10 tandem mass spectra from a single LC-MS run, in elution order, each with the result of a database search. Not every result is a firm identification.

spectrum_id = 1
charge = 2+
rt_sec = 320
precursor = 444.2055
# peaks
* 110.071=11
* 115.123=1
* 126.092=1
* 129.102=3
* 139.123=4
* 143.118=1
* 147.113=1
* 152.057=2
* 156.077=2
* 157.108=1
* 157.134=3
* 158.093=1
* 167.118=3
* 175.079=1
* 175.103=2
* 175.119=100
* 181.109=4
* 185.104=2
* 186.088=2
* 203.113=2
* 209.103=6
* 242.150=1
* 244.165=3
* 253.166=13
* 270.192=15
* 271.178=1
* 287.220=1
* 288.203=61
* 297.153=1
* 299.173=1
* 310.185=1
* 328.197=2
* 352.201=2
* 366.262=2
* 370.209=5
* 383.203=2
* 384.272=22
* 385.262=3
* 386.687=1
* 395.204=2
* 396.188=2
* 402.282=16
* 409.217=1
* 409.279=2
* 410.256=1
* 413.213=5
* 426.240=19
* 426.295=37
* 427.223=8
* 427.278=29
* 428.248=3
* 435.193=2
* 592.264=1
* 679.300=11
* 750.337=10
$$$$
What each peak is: y6 (592.26), y7 (679.30), y8 (750.34), b2 (209.10), a2 (181.11), parent-H2O++ (435.19), imm. H (110.07)
Best match: HASSSGARD
Probability: 90%
Molecular formula: C33H54N14O15
Precursor error: +8.0 ppm
Share of listed intensity explained: 10%
Protein: 4Fe-4S ferredoxin-type domain-containing protein (Amuc_0440, B2UNG6)

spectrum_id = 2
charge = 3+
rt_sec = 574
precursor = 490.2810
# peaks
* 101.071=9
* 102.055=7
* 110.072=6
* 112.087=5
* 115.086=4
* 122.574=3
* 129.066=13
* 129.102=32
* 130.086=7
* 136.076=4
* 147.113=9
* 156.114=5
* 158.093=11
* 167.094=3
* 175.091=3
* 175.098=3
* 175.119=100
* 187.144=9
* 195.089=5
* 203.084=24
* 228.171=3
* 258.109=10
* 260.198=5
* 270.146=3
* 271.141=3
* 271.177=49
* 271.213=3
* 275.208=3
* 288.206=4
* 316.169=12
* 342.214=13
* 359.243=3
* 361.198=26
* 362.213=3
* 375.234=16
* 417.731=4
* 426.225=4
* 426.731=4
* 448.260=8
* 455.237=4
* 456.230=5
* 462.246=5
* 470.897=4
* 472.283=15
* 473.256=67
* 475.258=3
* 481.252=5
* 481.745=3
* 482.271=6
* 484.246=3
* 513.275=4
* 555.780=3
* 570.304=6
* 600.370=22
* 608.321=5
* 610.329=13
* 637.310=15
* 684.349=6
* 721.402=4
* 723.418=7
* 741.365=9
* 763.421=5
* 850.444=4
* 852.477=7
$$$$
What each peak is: no assignments
Best match: not identified

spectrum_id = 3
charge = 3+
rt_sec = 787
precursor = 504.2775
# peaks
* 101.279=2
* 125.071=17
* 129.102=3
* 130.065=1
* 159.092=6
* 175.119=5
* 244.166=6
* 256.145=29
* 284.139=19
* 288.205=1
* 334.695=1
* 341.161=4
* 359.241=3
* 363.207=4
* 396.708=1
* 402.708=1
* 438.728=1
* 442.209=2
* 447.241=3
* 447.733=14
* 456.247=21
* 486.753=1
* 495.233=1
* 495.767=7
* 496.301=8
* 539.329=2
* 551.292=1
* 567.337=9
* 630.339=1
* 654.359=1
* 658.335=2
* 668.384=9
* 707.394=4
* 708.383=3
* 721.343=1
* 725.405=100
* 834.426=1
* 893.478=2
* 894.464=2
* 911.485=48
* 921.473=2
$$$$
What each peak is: y1 (175.12), y5 (539.33), y6 (654.36), y7 (725.41), y7++ (363.21), b6 (658.34), b9++ (486.75), y7-H2O (707.39), a6 (630.34)
Best match: RAVEMAKADGPLPR
Probability: 90%
Molecular formula: C64H111N21O19S
Precursor error: +1.4 ppm
Share of listed intensity explained: 34%
Protein: Dihydroxy-acid dehydratase (ilvD, B2UR52)

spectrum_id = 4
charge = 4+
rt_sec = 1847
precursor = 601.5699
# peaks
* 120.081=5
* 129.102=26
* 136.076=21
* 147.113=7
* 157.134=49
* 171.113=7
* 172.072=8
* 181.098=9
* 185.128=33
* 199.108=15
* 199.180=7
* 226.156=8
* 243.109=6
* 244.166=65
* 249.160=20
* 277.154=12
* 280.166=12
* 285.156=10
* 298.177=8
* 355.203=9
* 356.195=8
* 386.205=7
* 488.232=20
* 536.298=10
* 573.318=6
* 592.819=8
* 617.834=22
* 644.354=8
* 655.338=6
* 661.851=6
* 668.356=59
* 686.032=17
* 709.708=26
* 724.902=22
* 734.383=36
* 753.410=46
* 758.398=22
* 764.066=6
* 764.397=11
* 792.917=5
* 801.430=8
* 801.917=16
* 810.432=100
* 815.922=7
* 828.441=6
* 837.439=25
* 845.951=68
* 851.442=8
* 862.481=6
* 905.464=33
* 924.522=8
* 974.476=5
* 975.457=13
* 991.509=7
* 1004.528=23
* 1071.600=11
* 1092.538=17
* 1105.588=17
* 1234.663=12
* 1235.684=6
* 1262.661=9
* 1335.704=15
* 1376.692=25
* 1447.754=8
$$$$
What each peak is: y6 (734.38), y7 (862.48), y16+++ (686.03), y17+++ (709.71), y18+++ (764.07), b2 (277.15), a2 (249.16), imm. F (120.08), imm. Y (136.08), y18+++ isotope (764.40)
Best match: LYAPLFRMEEYKKPEFSVR
Probability: 90%
Molecular formula: C113H171N27O29S
Precursor error: +2.0 ppm
Share of listed intensity explained: 14%
Protein: Alpha-2-macroglobulin domain protein (Amuc_1565, B2ULJ9)
Probably co-isolated: LANGLTYFIRPNAEPK (3+, m/z 602.00): y1 (147.11), b2 (185.13), y2 (244.17), b4 (356.20), y6 (655.34), y9 (1071.60), y10 (1234.66), y11 (1335.70)

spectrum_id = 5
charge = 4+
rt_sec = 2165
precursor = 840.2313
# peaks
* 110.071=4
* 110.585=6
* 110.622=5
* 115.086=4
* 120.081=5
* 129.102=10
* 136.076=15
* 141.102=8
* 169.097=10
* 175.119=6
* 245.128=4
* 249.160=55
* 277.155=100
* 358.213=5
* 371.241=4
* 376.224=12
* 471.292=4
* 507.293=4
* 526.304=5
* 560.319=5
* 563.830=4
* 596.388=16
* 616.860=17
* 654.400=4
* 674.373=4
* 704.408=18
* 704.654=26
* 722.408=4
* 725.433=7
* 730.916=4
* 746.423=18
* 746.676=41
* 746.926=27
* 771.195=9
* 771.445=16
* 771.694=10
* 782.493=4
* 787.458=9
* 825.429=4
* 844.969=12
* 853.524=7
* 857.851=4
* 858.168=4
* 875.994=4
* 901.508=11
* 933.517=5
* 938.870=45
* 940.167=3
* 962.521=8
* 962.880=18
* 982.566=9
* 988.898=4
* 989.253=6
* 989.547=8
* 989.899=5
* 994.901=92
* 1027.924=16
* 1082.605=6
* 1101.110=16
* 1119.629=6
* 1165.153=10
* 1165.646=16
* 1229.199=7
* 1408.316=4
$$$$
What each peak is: y1 (175.12), y3 (371.24), y5 (596.39), y6 (725.43), y7 (853.52), y8 (982.57), y9 (1119.63), y9++ (560.32), y10++ (616.86), y11++ (674.37), y12++ (730.92), y13++ (787.46), y14++ (844.97), y19++ (1101.11), y20++ (1165.15), y21++ (1229.20), y24+++ (938.87), y26+++ (994.90), y26++++ (746.42), y27+++ (1027.92), y27++++ (771.20), b2 (277.16), b3 (376.22), y12-NH3++ (722.41), b3-H2O (358.21), b5-H2O (526.30), a2 (249.16), internal PA-CO (141.10), internal PA (169.10), internal PF (245.13), internal PAPFLK (654.40), imm. H (110.07), imm. F (120.08), imm. Y (136.08), y26++++ isotope (746.68), y26++++ 2nd isotope (746.93), y27++++ isotope (771.45), y27++++ 2nd isotope (771.69), y20++ isotope (1165.65)
Best match: LYVPAPFLKKGENVIDILDLHEKEPKPVR
Probability: 99%
Molecular formula: C157H253N39O42
Precursor error: +3.0 ppm
Share of listed intensity explained: 79%
Protein: Beta-galactosidase (Amuc_0771, B2UQ71)

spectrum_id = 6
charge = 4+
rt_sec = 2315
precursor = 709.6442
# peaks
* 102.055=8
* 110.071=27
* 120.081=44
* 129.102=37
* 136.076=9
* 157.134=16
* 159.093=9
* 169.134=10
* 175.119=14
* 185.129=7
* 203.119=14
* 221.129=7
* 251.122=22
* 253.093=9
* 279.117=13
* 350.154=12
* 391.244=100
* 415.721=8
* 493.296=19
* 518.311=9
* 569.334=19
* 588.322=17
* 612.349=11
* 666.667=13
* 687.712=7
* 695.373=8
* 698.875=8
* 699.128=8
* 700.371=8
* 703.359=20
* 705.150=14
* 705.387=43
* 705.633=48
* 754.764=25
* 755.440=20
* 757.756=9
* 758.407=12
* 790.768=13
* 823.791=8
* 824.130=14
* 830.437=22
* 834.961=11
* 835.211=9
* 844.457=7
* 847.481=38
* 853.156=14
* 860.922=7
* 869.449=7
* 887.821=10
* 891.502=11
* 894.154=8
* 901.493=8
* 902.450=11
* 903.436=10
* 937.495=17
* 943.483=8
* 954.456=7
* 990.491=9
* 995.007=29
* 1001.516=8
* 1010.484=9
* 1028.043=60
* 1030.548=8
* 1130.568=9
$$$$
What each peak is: y1 (175.12), y6++ (391.24), y12+++ (493.30), y14+++ (569.33), y15+++ (612.35), y17+++ (687.71), y22+++ (853.16), b2 (279.12), b3 (350.15), b10 (1130.57), b18++ (1028.04), b23+++ (887.82), b7-NH3 (758.41), a2 (251.12), parent-NH3++++ (705.39), imm. E (102.06), imm. H (110.07), imm. F (120.08), parent-NH3++++ isotope (705.63)
Best match: FMAVVARPEEIDRVLVNDLHRLSR
Probability: 90%
Molecular formula: C124H207N39O35S
Precursor error: +4.9 ppm
Share of listed intensity explained: 46%
Protein: Peptidase M16 domain protein (Amuc_0576, B2UPD6)

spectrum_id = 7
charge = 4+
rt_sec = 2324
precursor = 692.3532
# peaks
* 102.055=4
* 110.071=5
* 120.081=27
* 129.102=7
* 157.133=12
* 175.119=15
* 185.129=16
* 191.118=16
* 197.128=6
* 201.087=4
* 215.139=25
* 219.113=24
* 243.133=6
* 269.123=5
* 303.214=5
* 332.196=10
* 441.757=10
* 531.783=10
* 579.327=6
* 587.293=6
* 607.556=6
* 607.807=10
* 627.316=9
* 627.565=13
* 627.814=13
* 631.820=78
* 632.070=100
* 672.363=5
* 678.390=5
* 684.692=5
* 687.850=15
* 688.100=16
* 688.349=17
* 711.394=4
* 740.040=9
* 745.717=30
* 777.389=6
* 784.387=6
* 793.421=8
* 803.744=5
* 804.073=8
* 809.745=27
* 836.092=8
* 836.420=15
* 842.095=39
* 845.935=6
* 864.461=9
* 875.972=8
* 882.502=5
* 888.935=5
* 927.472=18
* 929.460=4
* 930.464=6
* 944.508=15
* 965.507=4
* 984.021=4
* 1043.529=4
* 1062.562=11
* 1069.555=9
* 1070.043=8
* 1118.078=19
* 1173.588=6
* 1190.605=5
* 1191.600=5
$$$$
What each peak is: y1 (175.12), y2 (303.21), y4 (579.33), y5 (678.39), y6 (793.42), y7 (864.46), y8 (965.51), y9 (1062.56), y9++ (531.78), y14++ (845.94), y15++ (927.47), y16++ (984.02), y18++ (1069.56), y19++ (1118.08), y19+++ (745.72), b2 (219.11), b3 (332.20), y20-H2O++ (1173.59), a2 (191.12), parent-H2O++++ (687.85), parent-NH3++++ (688.10), internal PGN (269.12), imm. E (102.06), imm. F (120.08), parent-NH3++++ isotope (688.35)
Best match: FALAEPGNIYNRLMNPTADVFEKR
Probability: 90%
Molecular formula: C124H192N34O36S
Precursor error: -4.4 ppm
Share of listed intensity explained: 36%
Protein: O-acetylhomoserine/O-acetylserine sulfhydrylase (Amuc_2013, B2UP52)

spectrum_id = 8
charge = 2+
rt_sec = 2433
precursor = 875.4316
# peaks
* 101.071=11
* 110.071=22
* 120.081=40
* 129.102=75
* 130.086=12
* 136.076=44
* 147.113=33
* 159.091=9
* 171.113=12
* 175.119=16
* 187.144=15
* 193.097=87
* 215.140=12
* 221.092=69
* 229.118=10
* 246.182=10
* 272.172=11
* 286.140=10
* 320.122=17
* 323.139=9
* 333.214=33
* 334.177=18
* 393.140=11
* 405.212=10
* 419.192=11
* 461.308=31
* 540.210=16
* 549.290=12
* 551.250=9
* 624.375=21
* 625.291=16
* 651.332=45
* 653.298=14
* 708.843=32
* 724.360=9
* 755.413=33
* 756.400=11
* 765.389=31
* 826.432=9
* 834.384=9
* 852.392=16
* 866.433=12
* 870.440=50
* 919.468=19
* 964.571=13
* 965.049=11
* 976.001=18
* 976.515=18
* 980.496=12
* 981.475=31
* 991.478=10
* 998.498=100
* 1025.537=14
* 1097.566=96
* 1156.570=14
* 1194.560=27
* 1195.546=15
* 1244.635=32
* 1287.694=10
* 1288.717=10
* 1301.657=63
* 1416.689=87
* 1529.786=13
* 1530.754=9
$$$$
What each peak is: y1 (147.11), y2 (246.18), y3 (333.21), y4 (461.31), y5 (624.38), y6 (755.41), y7 (870.44), y8 (998.50), y9 (1097.57), y9++ (549.29), y10 (1244.64), y11 (1301.66), y11++ (651.33), y12 (1416.69), y12++ (708.84), y13++ (765.39), b2 (221.09), b3 (334.18), b6 (653.30), y1-H2O (129.10), y1-NH3 (130.09), y8-H2O (980.50), y8-NH3 (981.48), a2 (193.10), parent-H2O++ (866.43), internal ID (229.12), internal IDG (286.14), internal DGF (320.12), internal DGFV (419.19), imm. Q (101.07), imm. F (120.08), imm. Y (136.08)
Best match: GYIDGFVQDMYKSVK
Probability: 99%
Molecular formula: C80H120N18O24S
Precursor error: +2.4 ppm
Share of listed intensity explained: 74%
Protein: Fibronectin type-III domain-containing protein (Amuc_1593, B2ULM6)

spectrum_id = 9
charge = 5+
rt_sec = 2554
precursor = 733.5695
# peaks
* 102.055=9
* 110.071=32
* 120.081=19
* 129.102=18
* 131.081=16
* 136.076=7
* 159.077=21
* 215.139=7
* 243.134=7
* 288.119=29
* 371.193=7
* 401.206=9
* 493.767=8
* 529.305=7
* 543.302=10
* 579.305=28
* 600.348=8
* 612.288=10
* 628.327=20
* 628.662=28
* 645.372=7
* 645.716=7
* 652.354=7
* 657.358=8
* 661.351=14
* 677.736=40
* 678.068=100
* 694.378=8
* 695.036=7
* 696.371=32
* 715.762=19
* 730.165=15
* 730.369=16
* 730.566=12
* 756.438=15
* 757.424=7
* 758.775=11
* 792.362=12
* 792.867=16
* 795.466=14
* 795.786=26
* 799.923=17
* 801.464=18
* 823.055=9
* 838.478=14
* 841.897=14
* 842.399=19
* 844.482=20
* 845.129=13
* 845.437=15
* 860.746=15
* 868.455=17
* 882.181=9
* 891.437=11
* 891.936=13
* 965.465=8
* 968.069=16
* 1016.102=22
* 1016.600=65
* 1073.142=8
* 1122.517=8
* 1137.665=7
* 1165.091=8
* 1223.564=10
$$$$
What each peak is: y6 (696.37), y10 (1122.52), y11 (1223.56), y11++ (612.29), y15++ (792.36), y16++ (841.90), y17++ (891.44), b7 (756.44), b9++ (493.77), b10++ (543.30), b12++ (657.36), b15++ (799.92), b16++ (868.46), b16+++ (579.31), b17+++ (628.33), b18+++ (661.35), b19+++ (694.38), y1-H2O (129.10), parent-NH3^5 (730.17), imm. E (102.06), imm. H (110.07), imm. F (120.08), b17+++ isotope (628.66), parent-NH3^5 isotope (730.37), parent-NH3^5 2nd isotope (730.57), y15++ isotope (792.87), y16++ isotope (842.40), y17++ isotope (891.94)
Best match: STVRSPKTEVIDGVEHFVVSCGITSDSHPFFTGK
Probability: 90%
Molecular formula: C162H251N43O52S
Precursor error: +2.0 ppm
Share of listed intensity explained: 42%
Protein: 50S ribosomal protein L31 (Amuc_1430, B2UKX9)

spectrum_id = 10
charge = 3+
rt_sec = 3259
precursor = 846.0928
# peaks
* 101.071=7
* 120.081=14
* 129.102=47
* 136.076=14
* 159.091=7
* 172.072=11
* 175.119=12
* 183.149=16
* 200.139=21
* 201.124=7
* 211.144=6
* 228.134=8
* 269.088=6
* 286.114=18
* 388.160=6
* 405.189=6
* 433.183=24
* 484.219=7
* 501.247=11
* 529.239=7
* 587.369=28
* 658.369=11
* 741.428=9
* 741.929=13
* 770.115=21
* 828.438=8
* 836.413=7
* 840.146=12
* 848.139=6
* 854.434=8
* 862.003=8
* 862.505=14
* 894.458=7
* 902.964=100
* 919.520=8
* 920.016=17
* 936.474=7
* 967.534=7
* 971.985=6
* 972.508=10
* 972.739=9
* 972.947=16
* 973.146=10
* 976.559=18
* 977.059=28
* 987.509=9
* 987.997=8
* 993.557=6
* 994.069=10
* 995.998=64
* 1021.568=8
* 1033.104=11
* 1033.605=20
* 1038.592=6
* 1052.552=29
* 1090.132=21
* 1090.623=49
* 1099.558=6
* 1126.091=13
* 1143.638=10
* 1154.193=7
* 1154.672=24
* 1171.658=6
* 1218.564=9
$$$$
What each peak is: y1 (175.12), y4 (587.37), y10++ (658.37), y14++ (854.43), y15++ (902.96), y16++ (996.00), y17++ (1052.55), b2 (172.07), b3 (286.11), b4 (433.18), b3-NH3 (269.09), b5-NH3 (529.24), a4 (405.19), imm. F (120.08), imm. Y (136.08), imm. W (159.09)
Best match: NGNFIWPGYGDNMRVLDWILR
Probability: 90%
Molecular formula: C117H170N32O30S
Precursor error: +3.3 ppm
Share of listed intensity explained: 37%
Protein: Phosphoenolpyruvate carboxykinase [GTP] (pckG, B2URF0)

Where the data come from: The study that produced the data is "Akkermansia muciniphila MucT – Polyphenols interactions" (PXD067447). Sample species: Akkermansia muciniphila ATCC BAA-835. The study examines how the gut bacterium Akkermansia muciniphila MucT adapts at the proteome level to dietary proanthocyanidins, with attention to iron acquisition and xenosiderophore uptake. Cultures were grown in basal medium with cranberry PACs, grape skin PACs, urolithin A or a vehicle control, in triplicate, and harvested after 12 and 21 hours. Proteins were digested with trypsin. These are HCD spectra acquired on Orbitrap Exploris 480.